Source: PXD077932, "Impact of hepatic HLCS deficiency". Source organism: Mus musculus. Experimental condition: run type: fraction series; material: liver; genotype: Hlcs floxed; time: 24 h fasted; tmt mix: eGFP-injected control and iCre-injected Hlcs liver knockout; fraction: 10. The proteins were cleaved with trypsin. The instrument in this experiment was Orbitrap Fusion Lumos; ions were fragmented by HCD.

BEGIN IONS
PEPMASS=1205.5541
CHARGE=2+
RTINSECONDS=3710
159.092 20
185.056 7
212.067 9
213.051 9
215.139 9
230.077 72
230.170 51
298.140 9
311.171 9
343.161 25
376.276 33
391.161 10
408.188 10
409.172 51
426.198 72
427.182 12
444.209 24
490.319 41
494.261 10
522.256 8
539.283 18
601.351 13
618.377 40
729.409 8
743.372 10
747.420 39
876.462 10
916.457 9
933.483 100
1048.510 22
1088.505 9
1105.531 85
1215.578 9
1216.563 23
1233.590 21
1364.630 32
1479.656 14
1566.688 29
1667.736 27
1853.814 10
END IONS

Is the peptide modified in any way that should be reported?
Yes, namely a TMT 6/10/11-plex tag on K19.

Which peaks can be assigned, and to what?
ion	m/z
y1	376.276
y2	490.319
y3	618.377
y4	747.420
y5	876.462
y6	933.483
y7	1048.510
y8	1105.531
y9	1233.590
y10	1364.630
y11	1479.656
y12	1566.688
y13	1667.736
y14	1853.814
b2	230.077
b3	343.161
b4	444.209
b6	743.372
y3-NH3	601.351
y4-H2O	729.409
y6-NH3	916.457
y8-NH3	1088.505
y9-H2O	1215.578
y9-NH3	1216.563
b2-H2O	212.067
b2-NH3	213.051
b4-H2O	426.198
b4-NH3	427.182
b5-H2O	539.283
int(LT)	215.139
immonium W	159.092
whole tag	230.170

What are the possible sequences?
DNLTLWTSDMQGDGEEQNK[TMT6plex]
P(correct): 0.99

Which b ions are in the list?
b2, b3, b4 and b6.